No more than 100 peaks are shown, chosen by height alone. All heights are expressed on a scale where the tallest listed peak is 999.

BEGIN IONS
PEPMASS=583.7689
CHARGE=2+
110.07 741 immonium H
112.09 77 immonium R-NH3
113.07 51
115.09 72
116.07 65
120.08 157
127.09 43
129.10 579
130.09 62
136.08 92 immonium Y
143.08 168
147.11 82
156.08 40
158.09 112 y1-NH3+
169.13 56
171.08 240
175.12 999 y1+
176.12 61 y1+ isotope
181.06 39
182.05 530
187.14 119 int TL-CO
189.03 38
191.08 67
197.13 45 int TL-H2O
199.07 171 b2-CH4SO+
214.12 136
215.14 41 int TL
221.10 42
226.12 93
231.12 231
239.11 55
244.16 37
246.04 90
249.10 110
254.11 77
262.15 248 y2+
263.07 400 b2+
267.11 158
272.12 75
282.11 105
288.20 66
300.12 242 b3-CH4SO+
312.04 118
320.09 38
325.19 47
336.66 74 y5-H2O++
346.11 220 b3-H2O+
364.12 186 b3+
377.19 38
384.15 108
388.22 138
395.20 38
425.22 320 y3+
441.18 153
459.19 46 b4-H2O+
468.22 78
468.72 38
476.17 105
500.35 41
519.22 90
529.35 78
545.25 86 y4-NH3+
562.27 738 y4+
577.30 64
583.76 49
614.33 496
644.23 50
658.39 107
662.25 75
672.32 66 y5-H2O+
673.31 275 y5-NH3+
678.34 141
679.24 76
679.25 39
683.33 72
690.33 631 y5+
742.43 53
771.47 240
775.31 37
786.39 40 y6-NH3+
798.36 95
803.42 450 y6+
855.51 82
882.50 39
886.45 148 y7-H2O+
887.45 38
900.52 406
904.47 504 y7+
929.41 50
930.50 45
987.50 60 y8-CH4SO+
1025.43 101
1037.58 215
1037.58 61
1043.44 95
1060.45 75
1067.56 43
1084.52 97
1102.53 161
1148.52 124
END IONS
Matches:
  DM(+15.99)TLQHYSR - 99%
Mods: oxidation on M2; Formula: C48H75N15O17S; Calculated mass: 1165.5186 Da; Precursor mass error: +4.0 ppm; Matched intensity: 48%; Bonds covered: 7 of 8; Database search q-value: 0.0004

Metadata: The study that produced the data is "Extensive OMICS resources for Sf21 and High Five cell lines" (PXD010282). Species listed for the study: Spodoptera frugiperda and Trichoplusia ni. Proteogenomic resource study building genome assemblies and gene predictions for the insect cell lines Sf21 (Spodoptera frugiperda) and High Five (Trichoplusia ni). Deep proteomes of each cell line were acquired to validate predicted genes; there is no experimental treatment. Recorded for this sample: strain: Sf21; material: cells; extract: tryptic peptides, high pH reversed-phase prefractionated; method: MaxQuant Andromeda peak list, HCD FTMS. The sample was digested using trypsin. Where isotope peaks gave a fragment's charge, it was converted to its singly charged m/z.